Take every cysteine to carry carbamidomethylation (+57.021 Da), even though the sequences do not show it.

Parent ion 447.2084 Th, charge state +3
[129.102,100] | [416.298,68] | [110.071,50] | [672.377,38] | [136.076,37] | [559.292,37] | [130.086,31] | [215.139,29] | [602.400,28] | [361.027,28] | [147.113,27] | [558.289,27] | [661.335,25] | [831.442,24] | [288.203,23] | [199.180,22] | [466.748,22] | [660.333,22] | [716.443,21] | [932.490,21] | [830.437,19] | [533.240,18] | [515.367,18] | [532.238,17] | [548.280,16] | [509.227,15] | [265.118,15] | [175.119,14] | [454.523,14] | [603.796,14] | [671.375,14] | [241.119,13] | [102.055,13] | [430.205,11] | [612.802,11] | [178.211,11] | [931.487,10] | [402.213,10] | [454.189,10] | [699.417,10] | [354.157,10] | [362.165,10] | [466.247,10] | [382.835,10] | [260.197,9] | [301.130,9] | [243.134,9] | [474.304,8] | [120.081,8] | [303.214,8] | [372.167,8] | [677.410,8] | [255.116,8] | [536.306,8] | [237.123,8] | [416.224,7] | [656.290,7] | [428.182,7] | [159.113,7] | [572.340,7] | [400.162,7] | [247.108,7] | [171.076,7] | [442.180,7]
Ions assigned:
147.113 → y_1 +K
260.197 → y_2 +L
416.298 → y_3 +R
515.367 → y_4 +V
602.400 → y_5 +S
129.102 → y_1-H2O
130.086 → y_1-NH3
136.076 → imm Y
Top hit: S(+79.97)Y(+79.97)VDISVRLK [fairly high, 95%]
Calculated monoisotopic mass: 1338.5986 Da; Explained intensity: 28%; Observed mass: 1338.603 Da

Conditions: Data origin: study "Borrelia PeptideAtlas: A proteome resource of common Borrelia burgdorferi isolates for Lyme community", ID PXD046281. The sample originates from Borreliella burgdorferi. Experimental condition: run type: fraction series; strain: B31-5A4; extract: total proteome, high pH reversed-phase fractionation; fraction: fraction 11.